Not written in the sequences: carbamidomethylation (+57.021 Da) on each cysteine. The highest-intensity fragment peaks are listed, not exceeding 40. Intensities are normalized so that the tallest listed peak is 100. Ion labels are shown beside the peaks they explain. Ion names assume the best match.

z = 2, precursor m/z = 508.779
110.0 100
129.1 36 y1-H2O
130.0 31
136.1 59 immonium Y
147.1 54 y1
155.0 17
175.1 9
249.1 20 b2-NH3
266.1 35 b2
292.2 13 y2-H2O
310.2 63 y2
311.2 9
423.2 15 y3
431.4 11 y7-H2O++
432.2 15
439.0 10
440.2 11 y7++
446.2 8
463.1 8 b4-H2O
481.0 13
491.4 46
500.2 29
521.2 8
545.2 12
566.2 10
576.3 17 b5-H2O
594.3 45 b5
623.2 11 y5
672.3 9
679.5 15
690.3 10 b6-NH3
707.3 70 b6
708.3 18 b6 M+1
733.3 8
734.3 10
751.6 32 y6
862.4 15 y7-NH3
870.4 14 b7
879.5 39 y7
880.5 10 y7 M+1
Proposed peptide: HQQSLLYK [0.99]
PTMs: none
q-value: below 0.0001
Protein match: Centrosomal protein of 290 kDa (CEP290, O15078)
Taxon: Homo sapiens

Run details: The study covers Homo sapiens and Human coronavirus OC43. The sample: strain: HEK293; material: cells. Peptides were generated by digestion with trypsin. The instrument was Orbitrap Fusion Lumos, and the fragmentation method was HCD. MS2 resolution: low (0.5 m/z tolerance).